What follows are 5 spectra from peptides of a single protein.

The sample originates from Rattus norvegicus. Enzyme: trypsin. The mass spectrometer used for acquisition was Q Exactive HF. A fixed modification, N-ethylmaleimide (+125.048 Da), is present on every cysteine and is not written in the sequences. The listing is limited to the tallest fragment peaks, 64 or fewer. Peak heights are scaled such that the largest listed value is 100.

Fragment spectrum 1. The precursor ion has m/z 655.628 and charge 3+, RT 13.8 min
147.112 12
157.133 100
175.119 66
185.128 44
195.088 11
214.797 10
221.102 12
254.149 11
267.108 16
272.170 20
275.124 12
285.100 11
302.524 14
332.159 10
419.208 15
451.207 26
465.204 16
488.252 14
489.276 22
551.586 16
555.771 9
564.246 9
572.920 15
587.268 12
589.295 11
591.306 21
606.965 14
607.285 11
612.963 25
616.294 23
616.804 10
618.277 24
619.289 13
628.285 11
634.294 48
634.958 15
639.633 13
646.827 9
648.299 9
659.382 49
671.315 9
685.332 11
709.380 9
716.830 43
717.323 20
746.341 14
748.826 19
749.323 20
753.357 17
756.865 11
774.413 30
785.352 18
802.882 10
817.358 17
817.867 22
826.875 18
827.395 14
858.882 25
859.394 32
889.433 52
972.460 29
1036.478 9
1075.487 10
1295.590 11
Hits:
  AIM(ox)HHEGHM(ox)DDGLNLSR | 99%
Assignments: a2 (157.133), y1 (175.119), b2 (185.128), b3 (332.159), b4-H2O (451.207), b8 2+ (465.204), y4 (489.276), y10 2+ (587.268), precursor-CH4SO 3+ (634.294), y6 (659.382), y13-CH4SO 2+ (716.830), y13 2+ (748.826), y13 2+ 13C (749.323), y7 (774.413), y14 2+ (817.358), y8 (889.433), y9 (1036.478), y12-CH4SO (1295.590)

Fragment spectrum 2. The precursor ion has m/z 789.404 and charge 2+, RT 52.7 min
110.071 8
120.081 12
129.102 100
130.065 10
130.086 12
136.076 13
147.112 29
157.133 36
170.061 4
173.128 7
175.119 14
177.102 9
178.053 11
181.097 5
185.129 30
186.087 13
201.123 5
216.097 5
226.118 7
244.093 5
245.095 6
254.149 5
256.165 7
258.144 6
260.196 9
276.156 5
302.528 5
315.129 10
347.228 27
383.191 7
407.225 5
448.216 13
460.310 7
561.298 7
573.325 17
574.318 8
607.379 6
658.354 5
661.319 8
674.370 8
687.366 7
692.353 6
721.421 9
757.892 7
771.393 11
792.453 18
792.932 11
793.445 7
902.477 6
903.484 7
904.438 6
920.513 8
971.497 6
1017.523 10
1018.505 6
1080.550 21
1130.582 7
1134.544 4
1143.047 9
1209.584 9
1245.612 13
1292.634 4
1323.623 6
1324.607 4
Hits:
  GFKDLDLDTPSIEK | 99%
Assignments: immonium F (120.081), y1-H2O (129.102), y1-NH3 (130.086), y1 (147.112), a2 (177.102), y2-H2O (258.144), y2 (276.156), b4 (448.216), b5 (561.298), y5 (573.325), y6 (674.370), y12 2+ (687.366), b7-H2O (771.393), y8 (902.477), b8 (904.438), y9 (1017.523), y10 (1130.582), y11 (1245.612)

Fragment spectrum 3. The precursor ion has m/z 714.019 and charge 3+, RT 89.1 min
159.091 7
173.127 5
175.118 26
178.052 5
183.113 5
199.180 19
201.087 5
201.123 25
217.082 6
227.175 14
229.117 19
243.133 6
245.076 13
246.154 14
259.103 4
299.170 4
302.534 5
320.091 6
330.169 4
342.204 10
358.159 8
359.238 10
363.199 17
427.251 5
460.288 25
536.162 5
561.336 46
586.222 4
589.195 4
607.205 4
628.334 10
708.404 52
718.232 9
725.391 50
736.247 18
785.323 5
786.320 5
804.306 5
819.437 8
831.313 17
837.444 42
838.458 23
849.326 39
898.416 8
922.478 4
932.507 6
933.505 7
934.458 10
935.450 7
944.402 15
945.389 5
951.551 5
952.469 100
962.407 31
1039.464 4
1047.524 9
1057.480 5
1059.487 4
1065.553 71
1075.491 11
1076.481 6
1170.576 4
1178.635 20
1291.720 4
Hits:
  GDM(ox)SEAELLILDEFTTLAR | 99%
Assignments: y1 (175.118), int. LL-CO (199.180), int. EA (201.087), int. LD-CO (201.123), int. SE (217.082), int. LL (227.175), int. LD (229.117), int. EL (243.133), int. DE (245.076), y2 (246.154), b3 (320.091), int. ILD (342.204), int. LDE (358.159), y3 (359.238), int. AELL (427.251), y4 (460.288), b5 (536.162), y5 (561.336), b6-H2O (589.195), b6 (607.205), y6 (708.404), b7-H2O (718.232), b7 (736.247), b8-CH4SO (785.323), b8-CH4SO 13C (786.320), y7-H2O (819.437), b8-H2O (831.313), y7 (837.444), b8 (849.326), b9-CH4SO (898.416), y8-H2O (934.458), y8-NH3 (935.450), b9-H2O (944.402), y8 (952.469), b9 (962.407), b10-H2O (1057.480), y9 (1065.553), b10 (1075.491), b11-H2O (1170.576), y10 (1178.635), y11 (1291.720)

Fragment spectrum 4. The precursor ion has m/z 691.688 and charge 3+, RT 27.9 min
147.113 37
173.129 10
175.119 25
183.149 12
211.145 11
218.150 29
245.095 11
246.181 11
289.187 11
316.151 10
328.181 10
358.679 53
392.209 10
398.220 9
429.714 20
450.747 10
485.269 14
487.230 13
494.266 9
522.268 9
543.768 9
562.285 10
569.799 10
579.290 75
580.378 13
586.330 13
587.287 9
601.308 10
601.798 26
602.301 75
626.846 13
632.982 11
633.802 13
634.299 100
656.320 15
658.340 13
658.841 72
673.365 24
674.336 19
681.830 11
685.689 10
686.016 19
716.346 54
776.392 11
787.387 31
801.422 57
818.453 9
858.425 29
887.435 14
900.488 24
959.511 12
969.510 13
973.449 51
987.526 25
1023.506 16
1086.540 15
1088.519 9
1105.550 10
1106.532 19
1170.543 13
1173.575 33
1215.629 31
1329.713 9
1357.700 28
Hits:
  RISQTSQVSIDAAHGYSPR | 99%
Assignments: y1 (175.119), int. SID (316.151), b6-H2O 2+ (328.181), y6 2+ (358.679), b7-H2O 2+ (392.209), y8 2+ (429.714), b8 2+ (450.747), y9 2+ (487.230), b9 2+ (494.266), y4 (522.268), y10 2+ (543.768), y5 (579.290), b5 (586.330), y11 2+ (587.287), b6 (673.365), precursor-H2O 3+ (685.689), precursor-NH3 3+ (686.016), y6 (716.346), b15 2+ (776.392), y7 (787.387), b7 (801.422), y8 (858.425), b8 (900.488), b9-H2O (969.510), y9 (973.449), b9 (987.526), y10 (1086.540), y11 (1173.575), b11 (1215.629), a13 (1329.713), b13 (1357.700)

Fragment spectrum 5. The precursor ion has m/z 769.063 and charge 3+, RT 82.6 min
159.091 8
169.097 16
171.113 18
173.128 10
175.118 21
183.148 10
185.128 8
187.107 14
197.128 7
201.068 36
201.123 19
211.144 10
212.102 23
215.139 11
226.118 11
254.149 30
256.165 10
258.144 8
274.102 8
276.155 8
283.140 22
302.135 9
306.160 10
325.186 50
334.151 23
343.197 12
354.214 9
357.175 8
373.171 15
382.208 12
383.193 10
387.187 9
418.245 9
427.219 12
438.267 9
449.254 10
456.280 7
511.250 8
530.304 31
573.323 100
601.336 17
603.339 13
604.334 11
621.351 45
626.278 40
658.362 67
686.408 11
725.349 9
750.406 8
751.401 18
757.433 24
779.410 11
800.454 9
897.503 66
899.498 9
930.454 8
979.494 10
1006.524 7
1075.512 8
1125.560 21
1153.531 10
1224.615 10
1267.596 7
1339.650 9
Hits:
  AALSLPANVEDVCPNIPSLEK | 99%
Assignments: b3 (256.165), y2-H2O (258.144), y2 (276.155), int. PAN (283.140), b4-H2O (325.186), b4 (343.197), int. PANV (382.208), int. PSLE (427.219), b5-H2O (438.267), y8 2+ (449.254), b5 (456.280), int. PANVE (511.250), y5 (573.323), int. PANVED (626.278), y6 (686.408), y7 (800.454), y8 (897.503), y9 (1125.560), y10 (1224.615), y11 (1339.650)

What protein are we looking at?
Ryanodine receptor 2 (Ryr2, B0LPN4).